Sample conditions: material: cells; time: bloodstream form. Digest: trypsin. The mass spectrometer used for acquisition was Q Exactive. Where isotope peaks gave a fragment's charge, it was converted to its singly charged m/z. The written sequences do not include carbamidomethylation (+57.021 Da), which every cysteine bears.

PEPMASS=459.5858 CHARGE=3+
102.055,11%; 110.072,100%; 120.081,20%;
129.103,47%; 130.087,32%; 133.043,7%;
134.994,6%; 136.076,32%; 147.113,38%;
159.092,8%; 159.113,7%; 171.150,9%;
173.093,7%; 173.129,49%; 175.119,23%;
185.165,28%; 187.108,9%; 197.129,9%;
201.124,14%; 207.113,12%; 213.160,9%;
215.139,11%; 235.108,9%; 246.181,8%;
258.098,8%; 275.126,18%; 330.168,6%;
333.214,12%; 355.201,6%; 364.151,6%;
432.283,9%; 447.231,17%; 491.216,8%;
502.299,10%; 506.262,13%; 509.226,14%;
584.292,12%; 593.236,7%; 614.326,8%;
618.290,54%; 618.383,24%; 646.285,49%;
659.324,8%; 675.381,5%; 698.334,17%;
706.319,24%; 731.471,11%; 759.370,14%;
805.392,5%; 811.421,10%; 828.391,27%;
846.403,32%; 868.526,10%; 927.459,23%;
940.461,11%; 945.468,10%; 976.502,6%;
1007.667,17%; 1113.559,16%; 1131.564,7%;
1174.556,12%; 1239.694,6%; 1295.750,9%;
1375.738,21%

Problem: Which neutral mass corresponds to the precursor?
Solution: Neutral mass = 3 × (m/z − 1.00728) = 1375.736 Da.

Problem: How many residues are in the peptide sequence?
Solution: 12 residues.

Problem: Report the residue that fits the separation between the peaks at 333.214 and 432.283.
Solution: The spacing of 99.069 matches valine (V), whose residue mass is 99.068.

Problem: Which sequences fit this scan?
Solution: HHSFHLSVVSVK (0.99)

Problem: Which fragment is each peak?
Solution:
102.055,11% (?); 110.072,100% (imm H); 120.081,20% (imm F);
129.103,47% (y1-H2O); 130.087,32% (y1-NH3); 133.043,7% (?);
134.994,6% (?); 136.076,32% (?); 147.113,38% (y1);
159.092,8% (?); 159.113,7% (internal SV-CO); 171.150,9% (?);
173.093,7% (?); 173.129,49% (internal LS-CO); 175.119,23% (?);
185.165,28% (?); 187.108,9% (internal SV); 197.129,9% (?);
201.124,14% (internal LS); 207.113,12% (internal SF-CO); 213.160,9% (?);
215.139,11% (?); 235.108,9% (internal SF); 246.181,8% (y2);
258.098,8% (?); 275.126,18% (b2); 330.168,6% (?);
333.214,12% (y3); 355.201,6% (?); 364.151,6% (?);
432.283,9% (y4); 447.231,17% (?); 491.216,8% (b4-H2O);
502.299,10% (?); 506.262,13% (?); 509.226,14% (b4);
584.292,12% (?); 593.236,7% (?); 614.326,8% (?);
618.290,54% (a5); 618.383,24% (y6); 646.285,49% (b5);
659.324,8% (?); 675.381,5% (?); 698.334,17% (?);
706.319,24% (?); 731.471,11% (y7); 759.370,14% (b6);
805.392,5% (?); 811.421,10% (?); 828.391,27% (b7-H2O);
846.403,32% (b7); 868.526,10% (y8); 927.459,23% (b8-H2O);
940.461,11% (?); 945.468,10% (b8); 976.502,6% (?);
1007.667,17% (?); 1113.559,16% (b10-H2O); 1131.564,7% (b10);
1174.556,12% (?); 1239.694,6% (y11); 1295.750,9% (?);
1375.738,21% (?)

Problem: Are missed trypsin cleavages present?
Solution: The peptide contains none.

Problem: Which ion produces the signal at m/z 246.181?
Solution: At m/z 246.181: y2, corresponding to the last 2 residues (VK), charge 1+.

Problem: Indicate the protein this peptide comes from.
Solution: Nucleolar RNA-binding protein, putative (Tb08.12O16.300, Q57YF7), residues 23 to 34.

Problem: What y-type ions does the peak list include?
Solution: y1, y2, y3, y4, y6, y7, y8 and y11.